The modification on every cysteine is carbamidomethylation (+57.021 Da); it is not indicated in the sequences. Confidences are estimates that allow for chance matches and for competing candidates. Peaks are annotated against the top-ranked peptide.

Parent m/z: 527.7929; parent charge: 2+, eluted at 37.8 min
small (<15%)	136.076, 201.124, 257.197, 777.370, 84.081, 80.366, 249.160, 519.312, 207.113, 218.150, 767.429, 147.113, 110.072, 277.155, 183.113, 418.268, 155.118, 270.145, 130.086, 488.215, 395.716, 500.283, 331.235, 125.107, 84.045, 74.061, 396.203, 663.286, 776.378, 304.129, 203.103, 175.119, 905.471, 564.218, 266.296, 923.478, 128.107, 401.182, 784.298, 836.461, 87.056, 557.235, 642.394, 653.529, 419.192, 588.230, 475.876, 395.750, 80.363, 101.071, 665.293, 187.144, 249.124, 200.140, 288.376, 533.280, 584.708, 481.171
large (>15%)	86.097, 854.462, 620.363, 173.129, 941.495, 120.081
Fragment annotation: 147.11 [y(1) +K]; 218.15 [y(2) +A]; 331.24 [y(3) +I]; 418.27 [y(4) +S]; 519.31 [y(5) +T]; 620.36 [y(6) +T]; 767.43 [y(7) +F]; 854.46 [y(8) +S]; 941.50 [y(9) +S]; 201.12 [b(2) +LS]; 130.09 [y(1)-NH3]; 200.14 [y(2)-H2O]; 923.48 [y(9)-H2O]; 183.11 [b(2)-H2O]; 270.15 [b(3)-H2O]; 173.13 [a(2)]; 203.10 [int TT]; 249.12 [int FT]; 74.06 [imm. T]; 84.08 [imm. K-NH3]; 86.10 [imm. L/I]; 120.08 [imm. F]
Rank 1: LSSFTTSIAK
Confidence: firm
Alternatives: none
Calculated monoisotopic mass: 1053.5706 Da
Bonds covered: 9 of 9
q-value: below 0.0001

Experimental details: Sample from Schistosoma mansoni. Conditions of this sample: material: esophageal fragment; time: adult, 45 days after mouse infection. Enzyme: trypsin.